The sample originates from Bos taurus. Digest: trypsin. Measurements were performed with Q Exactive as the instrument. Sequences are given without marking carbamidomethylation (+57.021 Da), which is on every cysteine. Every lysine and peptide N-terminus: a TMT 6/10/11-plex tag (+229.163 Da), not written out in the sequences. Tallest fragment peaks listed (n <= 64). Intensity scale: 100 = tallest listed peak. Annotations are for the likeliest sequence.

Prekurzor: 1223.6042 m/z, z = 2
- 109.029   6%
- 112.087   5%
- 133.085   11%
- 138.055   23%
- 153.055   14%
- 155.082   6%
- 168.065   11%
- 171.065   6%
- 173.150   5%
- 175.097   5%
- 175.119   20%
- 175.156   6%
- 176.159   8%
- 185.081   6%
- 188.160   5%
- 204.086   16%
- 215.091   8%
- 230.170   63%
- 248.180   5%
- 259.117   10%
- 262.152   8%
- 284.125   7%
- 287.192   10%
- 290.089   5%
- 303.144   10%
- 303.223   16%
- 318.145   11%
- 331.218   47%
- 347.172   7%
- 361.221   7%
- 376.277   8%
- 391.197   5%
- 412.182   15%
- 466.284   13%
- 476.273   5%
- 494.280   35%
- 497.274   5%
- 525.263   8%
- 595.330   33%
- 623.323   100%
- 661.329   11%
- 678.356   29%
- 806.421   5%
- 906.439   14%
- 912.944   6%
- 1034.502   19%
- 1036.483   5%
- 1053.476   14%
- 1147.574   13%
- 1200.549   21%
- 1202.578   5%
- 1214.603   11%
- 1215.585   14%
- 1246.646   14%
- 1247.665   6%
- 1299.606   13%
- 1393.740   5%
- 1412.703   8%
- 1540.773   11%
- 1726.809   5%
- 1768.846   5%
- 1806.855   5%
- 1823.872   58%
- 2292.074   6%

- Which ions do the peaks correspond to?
  - 112.087: R-NH3 immonium
- 155.082: internal-PG
- 175.119: y1
- 230.170: cleaved tag
- 262.152: y2
- 284.125: internal-EPG
- 303.223: a1
- 318.145: internal-PGY
- 331.218: b1
- 361.221: y3
- 412.182: internal-PGEQ
- 466.284: a2
- 476.273: b2-H2O
- 494.280: b2
- 525.263: internal-PGEQI
- 595.330: a3
- 623.323: b3
- 661.329: y6-NH3
- 678.356: y6
- 806.421: y7
- 906.439: b6
- 1034.502: b7
- 1053.476: y9
- 1147.574: b8
- 1200.549: y10
- 1214.603: parent-H2O²⁺
- 1246.646: b9
- 1299.606: y11
- 1393.740: b10
- 1412.703: y12
- 1540.773: y13
- 1726.809: y15
- 1768.846: b13
- 1806.855: y16-NH3
- 1823.872: y16

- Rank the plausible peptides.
  TYEPGEQIVFSCQPGYVSR (prob. 99%)

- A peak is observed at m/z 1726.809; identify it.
  It is y15 at m/z 1726.809: the last 15 residues (GEQIVFSCQPGYVSR), charge 1+.